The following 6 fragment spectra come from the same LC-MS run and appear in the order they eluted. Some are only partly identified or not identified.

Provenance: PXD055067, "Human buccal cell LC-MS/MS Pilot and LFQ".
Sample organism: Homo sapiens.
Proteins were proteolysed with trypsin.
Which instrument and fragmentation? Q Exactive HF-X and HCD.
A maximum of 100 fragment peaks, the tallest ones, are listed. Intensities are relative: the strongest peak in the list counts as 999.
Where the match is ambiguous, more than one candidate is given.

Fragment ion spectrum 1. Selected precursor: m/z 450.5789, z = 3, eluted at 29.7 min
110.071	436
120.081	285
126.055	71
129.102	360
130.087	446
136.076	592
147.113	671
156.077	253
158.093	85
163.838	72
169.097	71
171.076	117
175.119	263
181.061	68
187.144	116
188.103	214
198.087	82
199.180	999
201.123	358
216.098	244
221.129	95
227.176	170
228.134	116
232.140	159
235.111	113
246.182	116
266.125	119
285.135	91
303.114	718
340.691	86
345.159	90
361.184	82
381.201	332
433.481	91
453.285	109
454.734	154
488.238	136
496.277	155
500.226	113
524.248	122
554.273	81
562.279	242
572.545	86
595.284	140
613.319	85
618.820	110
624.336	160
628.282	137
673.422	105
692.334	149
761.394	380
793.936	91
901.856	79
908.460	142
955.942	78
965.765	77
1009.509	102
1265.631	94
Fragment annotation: y1 +K = 147.113 | y2 +V = 246.182 | y4 +YS = 496.277 | y5 +Q = 624.336 | y6 +H = 761.394 | y6²⁺ = 381.201 | y7 +F = 908.460 | y7²⁺ = 454.734 | y8 +T = 1009.509 | y9²⁺ +N = 562.279 | y10²⁺ +I = 618.820 | b2 +II = 227.176 | y1-H2O = 129.102 | y1-NH3 = 130.087 | a2 = 199.180 | int. NT-CO = 188.103 | int. NT-H2O = 198.087 | int. NT = 216.098 | int. IN = 228.134 | int. HQ = 266.125 | int. FH = 285.135 | int. NTFH = 500.226 | immonium H = 110.071 | immonium F = 120.081 | immonium Y = 136.076
Putative IDs:
1. IINTFHQYSVK, 99%
Calculated mass: 1348.7139 Da | Peptide ends: one end was not made by the enzyme

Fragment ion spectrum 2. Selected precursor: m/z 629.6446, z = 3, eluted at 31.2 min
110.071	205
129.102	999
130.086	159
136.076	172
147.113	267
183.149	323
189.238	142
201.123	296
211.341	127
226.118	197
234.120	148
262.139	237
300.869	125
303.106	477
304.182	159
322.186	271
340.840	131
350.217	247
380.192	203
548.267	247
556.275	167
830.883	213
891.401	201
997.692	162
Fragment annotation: y1 +K = 147.113 | y2 +D = 262.139 | y5 +TNA = 548.267 | y8 +DLD = 891.401 | b5²⁺ = 304.182 | b9²⁺ = 556.275 | y1-H2O = 129.102 | y1-NH3 = 130.086 | int. IEH = 380.192 | immonium H = 110.071
Putative IDs:
1. KVIEHIM[Oxidation]EDLDTNADK, 90%
Calculated mass: 1885.9091 Da | Peptide ends: one end was not made by the enzyme

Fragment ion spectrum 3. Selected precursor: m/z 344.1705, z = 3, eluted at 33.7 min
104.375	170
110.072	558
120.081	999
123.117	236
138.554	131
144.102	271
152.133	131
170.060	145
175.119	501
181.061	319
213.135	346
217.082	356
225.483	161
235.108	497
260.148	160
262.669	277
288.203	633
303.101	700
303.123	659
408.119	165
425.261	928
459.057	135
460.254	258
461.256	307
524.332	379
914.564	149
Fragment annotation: y1 +R = 175.119 | y2 +L = 288.203 | y3 +H = 425.261 | y3²⁺ = 213.135 | y4 +V = 524.332 | y4²⁺ = 262.669 | a2 = 217.082 | immonium H = 110.072 | immonium F = 120.081
Putative IDs:
1. DEDFVHLR, 98%
Calculated mass: 1029.4880 Da | Peptide ends: one end was not made by the enzyme

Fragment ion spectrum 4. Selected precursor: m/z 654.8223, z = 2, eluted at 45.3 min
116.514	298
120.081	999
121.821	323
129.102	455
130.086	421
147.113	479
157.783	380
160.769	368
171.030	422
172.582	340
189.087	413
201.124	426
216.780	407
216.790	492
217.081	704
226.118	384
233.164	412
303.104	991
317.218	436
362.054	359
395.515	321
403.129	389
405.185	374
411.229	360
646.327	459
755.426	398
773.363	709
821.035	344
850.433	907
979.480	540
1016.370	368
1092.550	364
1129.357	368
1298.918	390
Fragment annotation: y1 +K = 147.113 | y3 +GL = 317.218 | y7 = 850.433 | y8 +E = 979.480 | y9 +L = 1092.550 | b2 +TD = 217.081 | y1-H2O = 129.102 | y1-NH3 = 130.086 | a2 = 189.087
Putative IDs:
1. TDLEM[Dioxidation]QIEGLK, 85%
Calculated mass: 1307.6279 Da

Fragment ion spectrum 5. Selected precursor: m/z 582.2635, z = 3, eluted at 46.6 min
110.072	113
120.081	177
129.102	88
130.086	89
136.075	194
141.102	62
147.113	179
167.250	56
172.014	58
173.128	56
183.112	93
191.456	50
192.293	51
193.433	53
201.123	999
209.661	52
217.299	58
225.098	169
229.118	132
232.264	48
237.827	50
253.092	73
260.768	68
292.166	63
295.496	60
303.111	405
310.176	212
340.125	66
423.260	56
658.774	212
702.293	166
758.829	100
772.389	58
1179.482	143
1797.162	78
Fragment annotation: y1 +K = 147.113 | y2 +Y = 310.176 | y3 +I = 423.260 | y6 +FSD = 772.389 | y9 +DEM[Dioxidation] = 1179.482 | y10²⁺ +H = 658.774 | y11²⁺ +S = 702.293 | y12²⁺ +I = 758.829 | b2 +DL = 229.118 | y1-H2O = 129.102 | y1-NH3 = 130.086 | y2-H2O = 292.166 | a2 = 201.123 | int. SH = 225.098 | int. HD = 253.092 | int. SHD = 340.125 | immonium H = 110.072 | immonium F = 120.081 | immonium Y = 136.075
Putative IDs:
1. DLISHDEM[Dioxidation]FSDIYK, 85%
Calculated mass: 1743.7662 Da

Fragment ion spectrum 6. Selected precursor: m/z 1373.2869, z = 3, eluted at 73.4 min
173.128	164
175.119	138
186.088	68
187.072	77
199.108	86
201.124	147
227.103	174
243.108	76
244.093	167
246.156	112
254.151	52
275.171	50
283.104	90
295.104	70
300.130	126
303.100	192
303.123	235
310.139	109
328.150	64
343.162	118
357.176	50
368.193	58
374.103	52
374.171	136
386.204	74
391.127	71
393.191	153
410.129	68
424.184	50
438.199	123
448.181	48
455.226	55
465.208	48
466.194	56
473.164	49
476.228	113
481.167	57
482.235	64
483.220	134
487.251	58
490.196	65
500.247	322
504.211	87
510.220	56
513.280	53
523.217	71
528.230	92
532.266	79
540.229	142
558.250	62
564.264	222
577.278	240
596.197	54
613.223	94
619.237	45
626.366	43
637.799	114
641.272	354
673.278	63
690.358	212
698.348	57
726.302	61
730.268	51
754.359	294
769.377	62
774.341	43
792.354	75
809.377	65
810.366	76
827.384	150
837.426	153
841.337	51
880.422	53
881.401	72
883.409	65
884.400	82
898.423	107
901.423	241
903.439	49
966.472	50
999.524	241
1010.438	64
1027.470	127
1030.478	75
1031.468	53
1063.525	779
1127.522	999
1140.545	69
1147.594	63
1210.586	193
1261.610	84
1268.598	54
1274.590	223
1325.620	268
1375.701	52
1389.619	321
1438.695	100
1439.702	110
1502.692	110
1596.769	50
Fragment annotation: y1 +R = 175.119 | y2 +A = 246.156 | y4 +MM[Dioxidation] = 540.229 | y5 +T = 641.272 | y6 +L = 754.359 | y7 +F = 901.423 | y8 +E = 1030.478 | y9 +P = 1127.522 | y9²⁺ = 564.264 | y10 +F = 1274.590 | y10²⁺ = 637.799 | y11 +D = 1389.619 | y12 +I = 1502.692 | b2 +SL = 201.124 | b4 +GQ = 386.204 | b5 +N = 500.247 | b7 +PT = 698.348 | b8 +E = 827.384 | b9 +A = 898.423 | b10 +E = 1027.470 | b11 +L = 1140.545 | b12 +Q = 1268.598 | y7-H2O = 883.409 | y7-NH3 = 884.400 | b4-H2O = 368.193 | b5-H2O = 482.235 | b5-NH3 = 483.220 | b8-H2O = 809.377 | b8-NH3 = 810.366 | b9-H2O = 880.422 | b9-NH3 = 881.401 | b10-NH3 = 1010.438 | a2 = 173.128 | int. GQ = 186.088 | int. DA = 187.072 | int. PT = 199.108 | int. PE = 227.103 | int. QN = 243.108 | int. QD = 244.093 | int. GQN = 300.130 | int. PTE-H2O = 310.139 | int. PTE = 328.150 | int. NEV = 343.162 | int. LQD = 357.176 | int. FPE = 374.171 | int. QDM[Oxidation] = 391.127 | int. DM[Oxidation]IN = 490.196 | int. LQDM[Oxidation] = 504.211 | int. PTEAE = 528.230
Putative IDs:
1. SLGQNPTEAELQDM[Oxidation]INEVDADGNGTIDFPEFLTMM[Dioxidation]AR, 55%
2. SLGQNPTEAELQDM[Oxidation]INEVDADGNGTIDFPEFLTM[Dioxidation]MAR, 35%